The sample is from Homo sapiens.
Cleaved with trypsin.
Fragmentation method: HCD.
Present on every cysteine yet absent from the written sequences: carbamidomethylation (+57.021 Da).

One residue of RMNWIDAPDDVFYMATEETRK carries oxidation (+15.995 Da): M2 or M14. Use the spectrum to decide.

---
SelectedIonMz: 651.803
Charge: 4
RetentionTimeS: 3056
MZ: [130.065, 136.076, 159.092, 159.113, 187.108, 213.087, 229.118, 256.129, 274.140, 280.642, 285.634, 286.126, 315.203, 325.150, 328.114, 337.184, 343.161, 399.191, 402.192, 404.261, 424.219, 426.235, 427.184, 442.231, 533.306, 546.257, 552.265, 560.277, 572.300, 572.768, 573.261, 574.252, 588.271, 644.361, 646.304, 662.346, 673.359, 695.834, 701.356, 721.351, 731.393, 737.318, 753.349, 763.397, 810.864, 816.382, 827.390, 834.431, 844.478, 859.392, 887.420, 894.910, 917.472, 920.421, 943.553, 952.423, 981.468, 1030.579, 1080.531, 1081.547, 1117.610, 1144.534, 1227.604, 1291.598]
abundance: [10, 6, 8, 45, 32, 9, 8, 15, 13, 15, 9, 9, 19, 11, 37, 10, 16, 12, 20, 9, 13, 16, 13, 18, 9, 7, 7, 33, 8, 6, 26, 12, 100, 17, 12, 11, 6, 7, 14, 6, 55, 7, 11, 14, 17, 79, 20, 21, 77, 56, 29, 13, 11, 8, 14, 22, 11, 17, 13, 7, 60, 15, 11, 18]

Checked against b4 at 588.271, b6 at 816.382 and y14++ at 859.392: M14 fits, no fit for M2. The modified residue is M14: RMNWIDAPDDVFYM(ox)ATEETRK.

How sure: high, 99%
Fragment ions: 136.08: imm Y, 159.09: imm W, 213.09: PD internal, 229.12: ID internal, 285.63: b4-H2O++, 286.13: b4-NH3++, 328.11: PDD internal, 402.19: b3, 404.26: y3, 427.18: PDDV internal, 533.31: y4, 560.28: a4, 572.77: y9++, 573.26: y14+++, 574.25: PDDVF internal, 588.27: b4, 646.30: y10++, 662.35: y5, 673.36: a5, 695.83: y11++, 701.36: b5, 721.35: y12-CH4SO++, 737.32: PDDVFY internal, 753.35: y12++, 763.40: y6, 810.86: y13++, 816.38: b6, 827.39: y14-CH4SO++, 834.43: y7, 859.39: y14++, 887.42: b7, 894.91: y15++, 917.47: y8-CH4SO, 920.42: y16-CH4SO++, 952.42: y16++, 981.47: y8, 1080.53: y9-CH4SO, 1144.53: y9, 1227.60: y10-CH4SO, 1291.60: y10